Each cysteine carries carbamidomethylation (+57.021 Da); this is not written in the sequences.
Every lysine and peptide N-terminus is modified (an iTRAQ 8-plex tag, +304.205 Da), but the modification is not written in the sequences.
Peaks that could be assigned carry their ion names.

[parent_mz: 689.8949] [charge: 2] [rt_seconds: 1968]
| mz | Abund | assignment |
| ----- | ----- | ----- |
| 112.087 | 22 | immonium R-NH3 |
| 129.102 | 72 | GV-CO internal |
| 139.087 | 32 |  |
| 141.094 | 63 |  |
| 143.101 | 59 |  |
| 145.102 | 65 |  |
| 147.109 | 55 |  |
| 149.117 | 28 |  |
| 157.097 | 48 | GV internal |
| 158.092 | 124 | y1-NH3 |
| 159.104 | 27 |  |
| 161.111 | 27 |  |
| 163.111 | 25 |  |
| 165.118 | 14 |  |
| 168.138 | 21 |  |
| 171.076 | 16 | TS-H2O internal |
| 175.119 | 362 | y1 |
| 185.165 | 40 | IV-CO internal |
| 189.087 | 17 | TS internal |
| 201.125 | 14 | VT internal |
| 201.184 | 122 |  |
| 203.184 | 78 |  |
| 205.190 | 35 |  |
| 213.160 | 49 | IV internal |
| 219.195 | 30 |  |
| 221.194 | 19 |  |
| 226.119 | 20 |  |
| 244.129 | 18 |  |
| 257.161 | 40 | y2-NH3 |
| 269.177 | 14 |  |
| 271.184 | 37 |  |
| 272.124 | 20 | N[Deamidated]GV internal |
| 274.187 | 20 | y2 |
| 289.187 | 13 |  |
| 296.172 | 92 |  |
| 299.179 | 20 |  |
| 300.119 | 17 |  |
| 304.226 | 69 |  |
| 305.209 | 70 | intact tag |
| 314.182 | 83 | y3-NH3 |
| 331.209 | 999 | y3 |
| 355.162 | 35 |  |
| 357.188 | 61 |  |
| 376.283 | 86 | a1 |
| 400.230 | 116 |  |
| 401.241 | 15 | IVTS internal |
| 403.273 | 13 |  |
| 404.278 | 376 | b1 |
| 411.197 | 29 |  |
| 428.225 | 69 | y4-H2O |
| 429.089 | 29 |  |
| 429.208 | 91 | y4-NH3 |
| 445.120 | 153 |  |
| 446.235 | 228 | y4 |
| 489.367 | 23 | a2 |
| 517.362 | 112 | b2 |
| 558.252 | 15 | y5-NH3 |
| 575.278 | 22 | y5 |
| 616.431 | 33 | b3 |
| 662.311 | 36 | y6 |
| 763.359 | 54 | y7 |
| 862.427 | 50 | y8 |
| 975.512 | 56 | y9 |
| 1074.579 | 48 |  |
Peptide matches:
* VIVTSEN[Deamidated]GVR	99%
PTMs: deamidation on N7
Calculated monoisotopic mass: 1377.7770 Da
Precursor mass error: -1.3 ppm
Intensity explained: 69%
Bond coverage: 9 of 9
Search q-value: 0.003
From protein: Tubulin tyrosine ligase like 12 (Ttll12, D4A1Q9)
Location: 145-154

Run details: In terms of species, the sample is from Rattus rattus. Enzymatic digestion was performed using trypsin. Fragmentation by HCD; spectra measured on LTQ Orbitrap Velos.